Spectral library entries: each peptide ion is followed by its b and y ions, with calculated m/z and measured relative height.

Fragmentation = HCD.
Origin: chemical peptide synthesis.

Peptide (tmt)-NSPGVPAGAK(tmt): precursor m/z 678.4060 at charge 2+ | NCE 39
336.716	3	y5++
344.213	32	b1+
376.276	17	y1+
431.245	36	b2+
447.313	6	y2+
504.334	16	y3+
575.371	7	y4+
585.319	26	b4+
672.424	100	y5+
684.388	36	b5+
771.493	4	y6+
828.514	4	y7+
852.478	4	b7+
909.499	2	b8+
925.567	21	y8+
980.536	2	b9+
1012.599	5	y9+

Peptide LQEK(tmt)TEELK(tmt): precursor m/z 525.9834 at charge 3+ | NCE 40
242.150	24	b2+
376.276	100	y1+
489.360	39	y2+
603.379	26	y6++
618.402	46	y3+
667.900	57	y7++
747.445	11	y4+
848.493	15	y5+

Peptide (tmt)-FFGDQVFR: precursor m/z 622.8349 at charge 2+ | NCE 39
175.119	84	y1+
322.187	12	y2+
377.239	41	b1+
421.256	6	y3+
524.307	18	b2+
549.314	100	y4+
581.328	13	b3+
664.341	3	y5+
696.355	83	b4+
721.363	11	y6+
824.414	53	b5+
868.431	24	y7+
923.482	19	b6+
1070.551	10	b7+

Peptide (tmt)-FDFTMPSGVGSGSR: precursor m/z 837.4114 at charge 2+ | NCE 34
175.119	20	y1+
262.151	2	y2+
319.172	4	y3+
377.239	30	b1+
406.204	4	y4+
463.226	9	y5+
492.266	100	b2+
562.294	3	y6+
619.316	7	y7+
639.334	20	b3+
706.348	5	y8+
740.382	39	b4+
803.401	60	y9+
871.422	49	b5+
934.441	18	y10+
968.475	2	b6+
1035.489	17	y11+
1055.507	5	b7+
1112.528	11	b8+
1182.557	52	y12+
1211.597	8	b9+
1268.618	3	b10+
1297.584	21	y13+
1355.650	2	b11+
1412.672	1	b12+
1499.704	6	b13+

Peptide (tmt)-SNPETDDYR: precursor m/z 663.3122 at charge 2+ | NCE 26
175.119	3	y1+
317.202	3	b1+
338.182	100	y2+
431.245	7	b2+
453.209	13	y3+
657.341	6	b4+
669.284	4	y5+
873.415	15	b6+
895.379	5	y7+
988.442	95	b7+
1009.422	1	y8+
1151.505	4	b8+

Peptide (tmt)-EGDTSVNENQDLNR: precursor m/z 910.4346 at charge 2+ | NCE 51
175.119	76	y1+
289.162	14	y2+
359.213	35	b1+
402.246	45	y3+
416.234	16	b2+
517.273	4	y4+
531.261	100	b3+
632.309	30	b4+
645.331	2	y5+
719.341	45	b5+
759.374	4	y6+
818.409	7	b6+
888.417	2	y7+
932.452	8	b7+
1002.460	1	y8+
1061.495	1	b8+

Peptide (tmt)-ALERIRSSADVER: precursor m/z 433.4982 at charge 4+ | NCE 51
175.119	100	y1+
301.207	66	b1+
304.162	29	y2+
323.545	4	b6+++
350.221	20	b4++
352.556	1	b7+++
381.566	1	b8+++
403.230	35	y3+
405.245	2	b9+++
406.763	2	b5++
414.291	23	b2+
443.588	3	b10+++
518.257	10	y4+
543.334	11	b3+
571.846	1	b8++
589.294	3	y5+
676.326	2	y6+
763.358	3	y7+
812.519	1	b5+

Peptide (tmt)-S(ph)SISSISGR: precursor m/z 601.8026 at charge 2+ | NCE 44
175.119	100	y1+
232.140	20	y2+
319.172	27	y3+
397.169	14	b1+
432.257	15	y4+
484.201	2	b2+
519.289	22	y5+
597.285	10	b3+
606.321	42	y6+
719.405	14	y7+
806.437	26	y8+

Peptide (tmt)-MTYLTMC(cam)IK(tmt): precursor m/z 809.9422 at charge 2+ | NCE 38
361.211	87	b1+
376.276	100	y1+
462.258	75	b2+
489.360	37	y2+
579.317	2	y7++
625.322	80	b3+
649.390	59	y3+
738.406	58	b4+
780.431	41	y4+
839.453	50	b5+
881.479	59	y5+
970.494	17	b6+
994.563	31	y6+
1130.525	22	b7+
1157.626	16	y7+
1243.609	7	b8+
1258.674	22	y8+

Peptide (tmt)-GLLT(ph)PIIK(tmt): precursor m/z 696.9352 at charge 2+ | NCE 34
287.192	8	b1+
376.276	27	y1+
400.276	21	b2+
489.360	16	y2+
513.360	19	b3+
602.444	2	y3+
694.374	3	b4+
699.497	100	y4+
904.511	2	b6+
993.595	1	y6+
1017.595	2	b7+

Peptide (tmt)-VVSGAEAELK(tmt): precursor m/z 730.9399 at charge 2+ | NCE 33
329.239	100	b1+
376.276	68	y1+
428.307	56	b2+
445.263	4	y6++
489.360	42	y2+
515.339	31	b3+
572.361	15	b4+
618.402	19	y3+
643.398	24	b5+
689.440	35	y4+
772.440	40	b6+
818.482	20	y5+
843.477	25	b7+
889.519	11	y6+
946.541	24	y7+
972.520	52	b8+
1033.573	67	y8+
1085.604	26	b9+
1132.641	84	y9+

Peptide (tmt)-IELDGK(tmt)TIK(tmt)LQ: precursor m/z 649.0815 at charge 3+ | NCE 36
343.254	20	b1+
472.297	20	b2+
617.418	10	y3+
623.418	100	y7++
700.408	50	b4+
737.474	20	y9++
801.995	20	y10++

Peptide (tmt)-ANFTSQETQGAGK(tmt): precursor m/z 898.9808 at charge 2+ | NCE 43
301.207	78	b1+
376.276	38	y1+
415.250	100	b2+
433.297	61	y2+
504.334	27	y3+
561.356	52	y4+
562.319	46	b3+
663.366	42	b4+
689.414	14	y5+
750.398	23	b5+
790.462	23	y6+
878.457	26	b6+
919.505	9	y7+
1007.500	21	b7+
1047.563	4	y8+
1108.547	6	b8+
1134.595	5	y9+
1235.643	4	y10+
1236.606	6	b9+
1293.627	3	b10+